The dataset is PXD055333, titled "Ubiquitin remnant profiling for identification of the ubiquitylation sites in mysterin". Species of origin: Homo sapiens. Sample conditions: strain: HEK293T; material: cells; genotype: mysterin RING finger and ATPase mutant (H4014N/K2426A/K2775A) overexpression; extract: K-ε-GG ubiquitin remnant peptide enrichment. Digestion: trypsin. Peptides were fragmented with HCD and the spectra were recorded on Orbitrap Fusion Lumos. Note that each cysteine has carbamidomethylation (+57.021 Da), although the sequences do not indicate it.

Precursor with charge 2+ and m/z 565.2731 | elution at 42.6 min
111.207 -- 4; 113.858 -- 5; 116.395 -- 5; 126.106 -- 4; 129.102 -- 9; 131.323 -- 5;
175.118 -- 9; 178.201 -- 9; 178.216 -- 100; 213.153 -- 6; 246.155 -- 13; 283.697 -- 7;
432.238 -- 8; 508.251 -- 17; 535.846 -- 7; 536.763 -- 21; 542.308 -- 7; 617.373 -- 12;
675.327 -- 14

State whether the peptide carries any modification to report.
Yes. Present: cyclisation to pyroglutamate on the N-terminus and a diglycine remnant of ubiquitin on K3.

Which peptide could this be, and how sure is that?
1) (-17.03)-QTK(+114.04)DQWAR (0.99)

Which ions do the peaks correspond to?
| m/z | ion |
|---|---|
| 175.118 | y1+ |
| 246.155 | y2+ |
| 432.238 | y3+ |
| 675.327 | y5+ |

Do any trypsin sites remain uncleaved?
No site was missed.